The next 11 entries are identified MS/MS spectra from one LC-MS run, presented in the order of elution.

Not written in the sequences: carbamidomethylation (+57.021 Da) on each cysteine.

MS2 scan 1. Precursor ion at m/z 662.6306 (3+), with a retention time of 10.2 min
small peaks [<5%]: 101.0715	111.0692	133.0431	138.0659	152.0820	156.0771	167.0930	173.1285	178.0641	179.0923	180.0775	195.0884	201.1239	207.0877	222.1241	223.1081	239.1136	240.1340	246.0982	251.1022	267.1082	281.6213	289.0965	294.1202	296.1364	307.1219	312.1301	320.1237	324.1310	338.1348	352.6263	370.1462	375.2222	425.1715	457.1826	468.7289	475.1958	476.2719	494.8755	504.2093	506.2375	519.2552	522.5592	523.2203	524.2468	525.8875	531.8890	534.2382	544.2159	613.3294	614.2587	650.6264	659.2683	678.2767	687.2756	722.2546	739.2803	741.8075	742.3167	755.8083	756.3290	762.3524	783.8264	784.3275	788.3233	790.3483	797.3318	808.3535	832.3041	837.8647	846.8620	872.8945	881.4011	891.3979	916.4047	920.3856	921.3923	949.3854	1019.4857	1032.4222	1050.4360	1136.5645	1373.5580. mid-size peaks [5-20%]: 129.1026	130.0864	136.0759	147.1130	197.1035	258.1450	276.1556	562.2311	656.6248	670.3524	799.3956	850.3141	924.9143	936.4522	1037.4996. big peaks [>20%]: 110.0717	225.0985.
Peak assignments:
H immonium	110.07
b(2)	225.10
y(2)-H2O	258.15
y(1)-H2O	129.10
y(1)	147.11
y(2)	276.16
y(9)	1037.50
y(1)-NH3	130.09
Y immonium	136.08
y(8)	936.45
y(6)	670.35
b(7)	850.31
a(2)	197.10
y(7)	799.40
precursor-H2O^3+	656.62
b(5)	562.23
y(16)^2+	924.91
C(cam) immonium	133.04
b(14)-H2O^2+	797.33
GH internal	195.09
y(4)	476.27
b(4)	475.20
Q immonium	101.07
y(3)	375.22
TH internal	239.11
b(5)-H2O	544.22
b(9)-H2O	1032.42
b(2)-H2O	207.09
y(15)^2+	881.40
y(10)	1136.56
b(6)	722.25
b(13)^2+	755.81
b(8)	949.39
SY-CO internal	223.11
CQ internal	289.10
b(6)-H2O^2+	352.63
a(8)	921.39
y(8)^2+	468.73
y(9)^2+	519.26
b(9)	1050.44
y(9)-H2O	1019.49
VT internal	201.12
b(3)-H2O	294.12
GH-CO internal	167.09
b(12)^2+	687.28
SY internal	251.10
b(12)-H2O^2+	678.28
y(16)-NH3^2+	916.40
y(5)	613.33
VT-CO internal	173.13
SSY-H2O internal	320.12
b(7)-H2O	832.30
b(4)-H2O	457.18
b(3)	312.13
b(15)-H2O^2+	846.86
b(16)^2+	920.39
b(5)^2+	281.62
GHT internal	296.14
b(12)	1373.56
HE internal	267.11
HEG internal	324.13
y(15)-NH3^2+	872.89
SSY internal	338.13
Peptide call: HSSYSCQVTHEGHTVEK, probability 0.99
Cleavages seen: 16 of 16
Observed mass: 1984.870 Da

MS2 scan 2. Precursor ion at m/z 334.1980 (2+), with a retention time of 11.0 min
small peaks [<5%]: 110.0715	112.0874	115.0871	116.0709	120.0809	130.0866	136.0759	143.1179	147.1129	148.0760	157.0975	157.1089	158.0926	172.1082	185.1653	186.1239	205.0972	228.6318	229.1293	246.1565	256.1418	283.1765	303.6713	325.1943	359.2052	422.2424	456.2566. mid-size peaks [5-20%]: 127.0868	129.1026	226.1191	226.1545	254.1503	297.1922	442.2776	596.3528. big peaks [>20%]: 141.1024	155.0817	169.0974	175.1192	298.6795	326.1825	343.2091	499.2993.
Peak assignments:
y(5)	499.30
y(3)	343.21
y(6)^2+	298.68
PG internal	155.08
a(2)	141.10
y(1)	175.12
y(3)-NH3	326.18
b(2)	169.10
PGV internal	254.15
b(3)	226.12
y(4)	442.28
y(6)	596.35
GV-CO internal	129.10
PG-CO internal	127.09
precursor-H2O^2+	325.19
y(1)-NH3	158.09
y(2)-NH3	229.13
R-NH3 immonium	112.09
y(2)	246.16
GV internal	157.10
b(5)	422.24
y(1)-H2O	157.11
Peptide call: APGVPAR, probability 0.99
Cleavages seen: 6 of 6
Organism: Pteropus alecto
Observed mass: 666.381 Da

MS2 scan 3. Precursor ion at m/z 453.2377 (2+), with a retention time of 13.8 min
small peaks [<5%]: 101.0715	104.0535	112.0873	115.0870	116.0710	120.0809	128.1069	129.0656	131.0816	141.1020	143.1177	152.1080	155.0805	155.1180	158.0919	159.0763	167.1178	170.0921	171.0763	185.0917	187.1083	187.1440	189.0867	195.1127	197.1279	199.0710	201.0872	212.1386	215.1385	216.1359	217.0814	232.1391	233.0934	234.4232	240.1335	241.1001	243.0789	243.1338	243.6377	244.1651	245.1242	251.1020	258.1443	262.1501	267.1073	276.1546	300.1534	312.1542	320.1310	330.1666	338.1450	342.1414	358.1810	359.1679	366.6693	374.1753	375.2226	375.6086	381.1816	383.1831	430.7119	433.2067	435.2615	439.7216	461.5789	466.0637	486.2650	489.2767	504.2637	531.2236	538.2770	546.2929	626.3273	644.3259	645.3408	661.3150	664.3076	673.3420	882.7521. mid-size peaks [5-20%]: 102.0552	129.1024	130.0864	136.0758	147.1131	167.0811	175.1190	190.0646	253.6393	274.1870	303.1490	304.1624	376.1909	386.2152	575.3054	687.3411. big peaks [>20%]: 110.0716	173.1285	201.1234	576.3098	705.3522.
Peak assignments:
a(2)	173.13
y(6)	705.35
y(5)	576.31
b(2)	201.12
y(1)	175.12
E immonium	102.06
y(6)-H2O	687.34
y(3)	376.19
LE-CO internal	215.14
y(3)-NH3	359.17
y(4)	489.28
y(1)-NH3	158.09
y(2)	262.15
ES-H2O internal	199.07
LE internal	243.13
b(6)	644.33
b(3)-H2O	312.15
b(3)	330.17
ES internal	217.08
y(2)-NH3	245.12
R-NH3 immonium	112.09
y(3)-H2O	358.18
ES-CO internal	189.09
Peptide call: SLESINSR, probability 0.90
Cleavages seen: 6 of 7
Observed mass: 904.461 Da

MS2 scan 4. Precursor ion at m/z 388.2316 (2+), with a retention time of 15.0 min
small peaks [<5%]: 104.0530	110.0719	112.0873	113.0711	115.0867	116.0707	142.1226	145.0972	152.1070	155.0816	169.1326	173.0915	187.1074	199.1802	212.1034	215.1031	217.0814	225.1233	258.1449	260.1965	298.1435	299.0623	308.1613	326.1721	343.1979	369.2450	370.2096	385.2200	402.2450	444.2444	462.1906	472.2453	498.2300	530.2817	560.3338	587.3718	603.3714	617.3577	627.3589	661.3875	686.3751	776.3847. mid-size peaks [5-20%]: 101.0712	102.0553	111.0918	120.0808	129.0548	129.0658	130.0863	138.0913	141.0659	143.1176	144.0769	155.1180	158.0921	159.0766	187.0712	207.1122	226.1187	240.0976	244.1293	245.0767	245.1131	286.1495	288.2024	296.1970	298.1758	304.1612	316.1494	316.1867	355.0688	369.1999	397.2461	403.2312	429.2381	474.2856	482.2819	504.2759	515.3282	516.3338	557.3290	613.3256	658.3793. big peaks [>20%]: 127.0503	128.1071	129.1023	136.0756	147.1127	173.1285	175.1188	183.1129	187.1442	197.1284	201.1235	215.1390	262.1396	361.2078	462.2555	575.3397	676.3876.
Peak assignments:
a(2)	173.13
y(2)	262.14
y(5)	575.34
y(6)	676.39
y(4)	462.26
y(1)	147.11
b(2)	201.12
TL-CO internal	187.14
TL internal	215.14
y(3)	361.21
y(1)-H2O	129.10
b(2)-H2O	183.11
TL-H2O internal	197.13
TLT-H2O internal	298.18
y(1)-NH3	130.09
TVD internal	316.15
TLT internal	316.19
y(2)-H2O	244.13
y(5)-H2O	557.33
b(3)-H2O	296.20
y(6)-H2O	658.38
b(4)-H2O	397.25
y(2)-NH3	245.11
y(3)-H2O	343.20
VD internal	215.10
y(4)-H2O	444.24
VD-CO internal	187.11
Peptide call: VTLTVDK, probability 0.98
Cleavages seen: 6 of 6
Observed mass: 774.449 Da

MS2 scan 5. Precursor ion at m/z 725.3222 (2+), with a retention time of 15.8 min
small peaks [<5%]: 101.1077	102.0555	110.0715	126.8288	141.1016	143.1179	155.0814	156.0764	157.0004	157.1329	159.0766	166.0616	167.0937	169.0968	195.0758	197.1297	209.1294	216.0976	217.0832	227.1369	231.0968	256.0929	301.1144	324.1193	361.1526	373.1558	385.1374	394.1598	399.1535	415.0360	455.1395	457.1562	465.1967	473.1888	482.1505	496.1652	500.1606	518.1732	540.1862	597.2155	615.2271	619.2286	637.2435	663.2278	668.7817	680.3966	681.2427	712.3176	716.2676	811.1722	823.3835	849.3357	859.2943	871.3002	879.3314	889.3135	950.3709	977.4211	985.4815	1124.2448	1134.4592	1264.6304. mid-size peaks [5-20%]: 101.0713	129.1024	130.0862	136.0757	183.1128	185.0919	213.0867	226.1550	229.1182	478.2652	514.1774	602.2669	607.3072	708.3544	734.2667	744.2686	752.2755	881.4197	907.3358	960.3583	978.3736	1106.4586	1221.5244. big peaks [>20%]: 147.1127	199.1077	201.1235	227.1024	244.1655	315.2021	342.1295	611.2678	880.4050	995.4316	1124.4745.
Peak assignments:
y(2)	244.17
y(11)^2+	611.27
PE-CO internal	199.11
y(9)	995.43
PE internal	227.10
y(10)	1124.47
DPE internal	342.13
y(8)	880.41
y(3)	315.20
a(2)	201.12
y(1)	147.11
y(1)-H2O	129.10
y(11)	1221.52
PEDGD internal	514.18
y(6)	708.35
b(2)	229.12
y(2)-H2O	226.16
Y immonium	136.08
y(4)	478.27
DP-CO internal	185.09
DP internal	213.09
y(1)-NH3	130.09
y(11)-H2O^2+	602.27
y(5)	607.31
y(10)-H2O	1106.46
E immonium	102.06
DPED internal	457.16
DPE-H2O internal	324.12
y(7)	823.38
PEDG internal	399.15
y(12)^2+	668.78
TEY internal	394.16
DT internal	217.08
TEYA internal	465.20
TE internal	231.10
AP-CO internal	141.10
PEDGDT internal	615.23
y(9)-H2O	977.42
y(2)-NH3	227.14
AP internal	169.10
K immonium	101.11
Peptide call: IDPEDGDTEYAPK, probability 0.99
Cleavages seen: 12 of 12
Observed mass: 1448.630 Da

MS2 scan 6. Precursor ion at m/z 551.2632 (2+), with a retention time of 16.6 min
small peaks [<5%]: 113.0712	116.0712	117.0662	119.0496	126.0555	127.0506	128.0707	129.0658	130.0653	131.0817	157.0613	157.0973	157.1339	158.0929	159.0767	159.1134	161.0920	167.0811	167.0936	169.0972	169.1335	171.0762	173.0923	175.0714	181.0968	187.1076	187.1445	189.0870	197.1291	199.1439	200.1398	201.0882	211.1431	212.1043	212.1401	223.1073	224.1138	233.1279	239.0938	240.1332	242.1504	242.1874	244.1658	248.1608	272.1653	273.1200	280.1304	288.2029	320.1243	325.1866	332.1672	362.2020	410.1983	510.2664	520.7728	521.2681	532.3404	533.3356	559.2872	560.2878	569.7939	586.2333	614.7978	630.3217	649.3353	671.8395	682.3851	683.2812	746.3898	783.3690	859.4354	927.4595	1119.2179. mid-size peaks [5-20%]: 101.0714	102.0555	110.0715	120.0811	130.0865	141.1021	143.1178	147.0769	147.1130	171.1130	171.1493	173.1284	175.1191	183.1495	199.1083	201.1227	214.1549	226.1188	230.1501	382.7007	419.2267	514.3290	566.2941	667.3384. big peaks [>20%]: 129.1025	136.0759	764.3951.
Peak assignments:
Y immonium	136.08
y(1)-H2O	129.10
y(8)	764.40
y(1)	147.11
F immonium	120.08
y(8)^2+	382.70
y(6)	566.29
y(1)-NH3	130.09
y(2)-H2O	230.15
y(7)	667.34
y(5)	419.23
PT internal	199.11
PT-CO internal	171.11
a(2)	147.08
b(3)-H2O	320.12
b(2)	175.07
GT-CO internal	131.08
GT internal	159.08
y(4)	362.20
y(9)	927.46
b(2)-H2O	157.06
PT-H2O internal	181.10
y(8)-H2O	746.39
GGGT internal	273.12
y(2)	248.16
y(7)-H2O	649.34
Peptide call: SSYPTFGGGTK, probability 0.99
Cleavages seen: 8 of 10
Observed mass: 1100.512 Da

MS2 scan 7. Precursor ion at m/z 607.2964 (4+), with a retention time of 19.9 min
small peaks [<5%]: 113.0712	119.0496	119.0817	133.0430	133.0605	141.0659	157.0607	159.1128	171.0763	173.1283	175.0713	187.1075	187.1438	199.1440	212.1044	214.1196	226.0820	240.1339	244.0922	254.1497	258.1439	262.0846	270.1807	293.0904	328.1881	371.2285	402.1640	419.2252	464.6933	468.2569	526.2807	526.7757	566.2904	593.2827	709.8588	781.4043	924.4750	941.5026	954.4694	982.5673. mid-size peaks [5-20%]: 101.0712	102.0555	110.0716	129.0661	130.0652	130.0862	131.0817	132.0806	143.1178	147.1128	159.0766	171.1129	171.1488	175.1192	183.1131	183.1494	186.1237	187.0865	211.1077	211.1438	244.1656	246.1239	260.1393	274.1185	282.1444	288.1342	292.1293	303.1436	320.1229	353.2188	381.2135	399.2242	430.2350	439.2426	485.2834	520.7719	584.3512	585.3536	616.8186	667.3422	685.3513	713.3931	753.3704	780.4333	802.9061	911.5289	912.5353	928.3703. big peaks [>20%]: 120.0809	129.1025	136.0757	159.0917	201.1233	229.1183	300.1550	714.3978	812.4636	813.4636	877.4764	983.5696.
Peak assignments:
Y immonium	136.08
W immonium	159.09
y(1)-H2O	129.10
y(6)	685.35
y(12)^2+	753.37
y(6)-H2O	667.34
y(1)	147.11
y(10)^2+	616.82
E immonium	102.06
y(2)	244.17
a(2)	131.08
Q immonium	101.07
y(1)-NH3	130.09
y(13)^2+	802.91
b(2)	159.08
VGT-H2O internal	240.13
y(9)-H2O^2+	526.28
b(2)-H2O	141.07
y(11)^2+	709.86
y(9)-NH3^2+	526.78
VGT internal	258.14
y(16)-H2O^2+	954.47
b(4)	402.16
y(8)	941.50
y(8)-NH3	924.48
Peptide call: ASENVGTYVSWYQQKPEQSPK, probability 0.99
Cleavages seen: 10 of 20
Observed mass: 2425.156 Da

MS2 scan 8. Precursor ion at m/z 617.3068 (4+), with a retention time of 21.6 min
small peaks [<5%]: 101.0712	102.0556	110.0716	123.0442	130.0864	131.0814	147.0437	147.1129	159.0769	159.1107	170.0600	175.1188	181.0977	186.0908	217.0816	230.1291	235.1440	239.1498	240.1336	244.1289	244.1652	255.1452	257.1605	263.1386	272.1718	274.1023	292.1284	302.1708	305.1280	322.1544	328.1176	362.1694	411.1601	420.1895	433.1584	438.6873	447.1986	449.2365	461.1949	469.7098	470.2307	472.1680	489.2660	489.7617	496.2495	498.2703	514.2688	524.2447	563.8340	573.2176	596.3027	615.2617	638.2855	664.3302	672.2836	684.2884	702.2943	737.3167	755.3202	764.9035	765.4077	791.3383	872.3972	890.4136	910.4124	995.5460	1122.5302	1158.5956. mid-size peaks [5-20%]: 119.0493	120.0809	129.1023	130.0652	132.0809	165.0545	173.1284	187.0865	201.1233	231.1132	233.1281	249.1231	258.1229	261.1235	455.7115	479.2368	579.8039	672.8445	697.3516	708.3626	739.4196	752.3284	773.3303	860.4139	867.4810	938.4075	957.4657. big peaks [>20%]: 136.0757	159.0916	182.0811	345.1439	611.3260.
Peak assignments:
Y immonium	136.08
W immonium	159.09
y(6)	611.33
HINN internal	479.24
y(5)-NH3^2+	249.12
y(12)^2+	708.36
y(10)^2+	579.80
AW internal	258.12
b(7)	752.33
y(7)	739.42
y(8)	867.48
b(8)	938.41
y(11)^2+	672.84
YQ internal	292.13
y(9)-NH3^2+	489.76
Q immonium	101.07
AW-CO internal	230.13
H immonium	110.07
y(9)	995.55
b(5)	524.24
b(4)	411.16
y(2)	272.17
b(8)-NH3^2+	461.19
y(13)^2+ 13C	765.41
y(2)-NH3	255.15
y(10)	1158.60
b(6)	638.29
b(3)	274.10
y(13)^2+	764.90
b(2)	159.08
y(1)	175.12
QK internal	257.16
YQQ internal	420.19
a(8)	910.41
a(2)	131.08
a(5)	496.25
y(11)-NH3^2+	664.33
b(10)	1122.53
y(9)^2+	498.27
y(5)	514.27
b(8)^2+	469.71
Peptide call: ASDHINNWLAWYQQKPGNAPR, probability 0.99
Cleavages seen: 17 of 20
Observed mass: 2465.198 Da

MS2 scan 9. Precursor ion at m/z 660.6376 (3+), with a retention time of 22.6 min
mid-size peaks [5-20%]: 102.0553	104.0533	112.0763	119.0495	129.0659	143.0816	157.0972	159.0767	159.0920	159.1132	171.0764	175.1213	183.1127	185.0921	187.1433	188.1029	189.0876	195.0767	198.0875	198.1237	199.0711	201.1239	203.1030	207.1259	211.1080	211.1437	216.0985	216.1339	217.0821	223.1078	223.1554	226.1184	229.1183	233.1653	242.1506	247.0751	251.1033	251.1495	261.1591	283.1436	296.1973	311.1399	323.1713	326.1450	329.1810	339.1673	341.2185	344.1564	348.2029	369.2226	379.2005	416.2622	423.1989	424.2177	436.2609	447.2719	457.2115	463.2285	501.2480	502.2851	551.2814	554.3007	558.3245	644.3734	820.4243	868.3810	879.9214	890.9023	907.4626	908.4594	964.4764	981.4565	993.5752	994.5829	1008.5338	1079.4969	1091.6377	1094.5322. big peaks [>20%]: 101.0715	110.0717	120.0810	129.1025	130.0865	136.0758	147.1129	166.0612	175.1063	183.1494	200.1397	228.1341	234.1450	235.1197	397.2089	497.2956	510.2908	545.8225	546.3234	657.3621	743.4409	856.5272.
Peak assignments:
Y immonium	136.08
F immonium	120.08
Q immonium	101.07
y(3)	397.21
y(2)	234.15
y(1)-NH3	130.09
y(1)	147.11
y(5)	657.36
y(1)-H2O	129.10
y(4)	510.29
b(2)	216.10
y(8)	964.48
y(6)	820.42
y(2)-H2O	216.13
a(2)	188.10
b(2)-H2O	198.09
M immonium	104.05
PIMD internal	457.21
b(2)-NH3	199.07
b(3)	344.16
b(3)-H2O	326.15
b(5)	554.30
y(9)	1079.50
y(3)-H2O	379.20
y(5)^2+	329.18
b(4)-H2O	423.20
y(7) 13C	908.46
y(7)	907.46
Peptide call: NTQPIMDTDGSYFIYSK, probability 0.99
Cleavages seen: 12 of 16
Observed mass: 1978.891 Da
Probable second peptide in the scan: LDPHLVLDQLR (2+, m/z 659.88): b(2) 229.12, y(3) 416.26, b(4) 463.23, y(5) 644.37, y(6) 743.44, y(7) 856.53

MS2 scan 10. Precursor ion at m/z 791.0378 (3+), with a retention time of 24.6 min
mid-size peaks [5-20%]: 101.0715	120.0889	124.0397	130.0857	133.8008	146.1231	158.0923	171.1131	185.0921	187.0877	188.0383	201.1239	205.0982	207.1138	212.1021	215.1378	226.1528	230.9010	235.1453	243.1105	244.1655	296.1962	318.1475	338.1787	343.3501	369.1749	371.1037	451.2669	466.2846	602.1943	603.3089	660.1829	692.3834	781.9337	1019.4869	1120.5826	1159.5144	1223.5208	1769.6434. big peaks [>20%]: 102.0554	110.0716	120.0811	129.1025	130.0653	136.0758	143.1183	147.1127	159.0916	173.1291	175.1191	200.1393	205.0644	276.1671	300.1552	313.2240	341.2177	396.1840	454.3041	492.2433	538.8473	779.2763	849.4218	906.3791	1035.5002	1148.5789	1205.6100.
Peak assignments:
W immonium	159.09
b(9)	1035.50
b(8)	849.42
y(1)	175.12
y(8)	906.38
GLE internal	300.16
y(2)	276.17
b(10)	1148.58
y(4)	492.24
b(11)	1205.61
y(7)^2+	396.18
E immonium	102.06
y(11)	1223.52
b(11)^2+	603.31
y(1)-NH3	158.09
Q immonium	101.07
IGM(ox) internal	318.15
GQG internal	243.11
Peptide call: (pyro)-QRPGQGLEWIGM(ox)IDPSDSETR, probability 0.90
Cleavages seen: 9 of 20
Observed mass: 2370.092 Da

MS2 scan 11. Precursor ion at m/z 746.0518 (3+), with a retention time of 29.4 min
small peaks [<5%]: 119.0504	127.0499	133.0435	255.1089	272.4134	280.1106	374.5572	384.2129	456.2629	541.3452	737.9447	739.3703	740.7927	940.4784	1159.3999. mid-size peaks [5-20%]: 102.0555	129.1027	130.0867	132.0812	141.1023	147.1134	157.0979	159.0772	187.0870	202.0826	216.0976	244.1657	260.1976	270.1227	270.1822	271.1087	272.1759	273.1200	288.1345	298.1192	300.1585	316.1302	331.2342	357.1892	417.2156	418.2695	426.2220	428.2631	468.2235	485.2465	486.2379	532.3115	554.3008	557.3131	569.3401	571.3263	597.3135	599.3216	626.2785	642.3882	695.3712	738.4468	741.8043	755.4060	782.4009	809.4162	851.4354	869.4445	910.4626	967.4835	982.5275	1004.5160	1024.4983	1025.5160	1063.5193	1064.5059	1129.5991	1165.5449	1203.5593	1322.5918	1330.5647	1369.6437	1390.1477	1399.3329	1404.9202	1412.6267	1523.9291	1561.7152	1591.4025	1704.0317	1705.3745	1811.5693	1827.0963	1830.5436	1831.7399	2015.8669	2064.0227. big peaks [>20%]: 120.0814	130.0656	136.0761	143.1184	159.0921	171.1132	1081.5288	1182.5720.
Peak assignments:
W immonium	159.09
a(2)	143.12
b(2)	171.11
y(11)	1081.53
y(12)	1182.57
Y immonium	136.08
y(1)	147.11
b(4)	486.24
y(10)	1024.50
y(6)	695.37
y(1)-H2O	129.10
b(3)	300.16
y(7)	809.42
LGV internal	270.18
y(5)	532.31
y(11)-NH3	1064.51
y(12)-NH3	1165.54
b(7)	755.41
E immonium	102.06
WT internal	288.13
y(1)-NH3	130.09
TG internal	159.08
y(2)	260.20
b(5)	599.32
y(8)	910.46
b(4)-H2O	468.22
EW internal	316.13
y(9)	967.48
y(11)-H2O	1063.52
TN internal	216.10
y(4)	418.27
y(15)-NH3^2+	782.40
WT-H2O internal	270.12
GTN internal	273.12
y(3)	331.23
GV internal	157.10
a(5)	571.33
NS internal	202.08
EW-H2O internal	298.12
WLGV internal	456.26
GTN-H2O internal	255.11
Peptide call: GLEWLGVIWTGGGTNYNSALK, probability 0.99
Cleavages seen: 17 of 20
Observed mass: 2235.134 Da

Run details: Digestion was done with trypsin. The instrument was Q Exactive HF, and the fragmentation method was HCD.